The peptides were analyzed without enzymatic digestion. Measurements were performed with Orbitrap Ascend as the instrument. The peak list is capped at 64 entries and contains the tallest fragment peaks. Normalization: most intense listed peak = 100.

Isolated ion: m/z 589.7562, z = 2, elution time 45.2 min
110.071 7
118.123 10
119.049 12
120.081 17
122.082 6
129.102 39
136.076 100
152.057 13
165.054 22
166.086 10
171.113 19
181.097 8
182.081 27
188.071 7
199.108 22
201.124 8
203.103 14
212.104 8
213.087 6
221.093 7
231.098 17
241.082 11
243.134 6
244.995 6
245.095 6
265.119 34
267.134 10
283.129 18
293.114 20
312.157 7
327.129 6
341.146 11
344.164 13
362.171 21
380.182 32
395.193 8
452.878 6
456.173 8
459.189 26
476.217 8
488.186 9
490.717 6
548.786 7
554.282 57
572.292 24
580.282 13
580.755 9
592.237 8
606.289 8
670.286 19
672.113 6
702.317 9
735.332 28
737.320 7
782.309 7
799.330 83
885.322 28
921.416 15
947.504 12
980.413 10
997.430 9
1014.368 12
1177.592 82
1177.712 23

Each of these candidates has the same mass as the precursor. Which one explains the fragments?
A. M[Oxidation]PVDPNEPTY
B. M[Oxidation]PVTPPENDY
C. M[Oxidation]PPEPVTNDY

A. The b and y ion matches total 9 for A, 4 for B and 3 for C.

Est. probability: 99%
Peak identities:
- y1, 182.081
- y2, 283.129
- y3, 380.182
- b2, 245.095
- b3, 344.164
- b4, 459.189
- b6, 670.286
- b7, 799.330
- b9, 997.430
- y2-H2O, 265.119
- y3-H2O, 362.171
- b2-CH4SO, 181.097
- b4-CH4SO, 395.193
- b6-CH4SO, 606.289
- b7-CH4SO, 735.332
- b7-NH3, 782.309
- precursor-H2O++, 580.755
- PVD internal, 312.157
- DPN internal, 327.129
- PNE internal, 341.146
- DPNE internal, 456.173
- Imm-Y, 136.076